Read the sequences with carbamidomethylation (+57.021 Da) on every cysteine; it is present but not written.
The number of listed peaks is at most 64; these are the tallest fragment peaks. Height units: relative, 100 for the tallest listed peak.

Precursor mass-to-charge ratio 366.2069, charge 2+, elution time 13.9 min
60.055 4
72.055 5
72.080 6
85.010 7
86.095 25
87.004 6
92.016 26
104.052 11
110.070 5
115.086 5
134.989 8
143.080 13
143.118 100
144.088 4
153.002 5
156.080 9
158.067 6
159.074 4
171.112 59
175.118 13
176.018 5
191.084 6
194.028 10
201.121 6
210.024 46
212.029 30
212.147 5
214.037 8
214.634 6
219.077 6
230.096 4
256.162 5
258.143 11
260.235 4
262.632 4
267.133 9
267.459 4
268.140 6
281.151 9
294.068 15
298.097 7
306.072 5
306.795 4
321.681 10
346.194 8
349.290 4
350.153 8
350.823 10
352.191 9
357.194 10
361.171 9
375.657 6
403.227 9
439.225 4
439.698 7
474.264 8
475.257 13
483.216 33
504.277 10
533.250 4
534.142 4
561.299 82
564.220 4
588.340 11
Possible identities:
* AVSALDR [0.75]
Explained peaks:
imm. V: 72.080
imm. L/I: 86.095
a2+: 143.118
int SA: 159.074
b2+: 171.112
y1+: 175.118
b3+: 258.143
y5++: 281.151
y6-H2O++: 321.681
y3+: 403.227
y4+: 474.264
y5+: 561.299

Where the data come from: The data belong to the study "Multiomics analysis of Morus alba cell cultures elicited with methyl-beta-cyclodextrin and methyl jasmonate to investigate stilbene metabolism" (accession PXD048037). In terms of species, the sample is from Morus alba. Sample details: material: suspension culture cells; extract: total protein, phenol extraction, tryptic digest. Digestion: trypsin. Fragment spectra were generated by CID and measured on 6550 iFunnel Q-TOF LC/MS.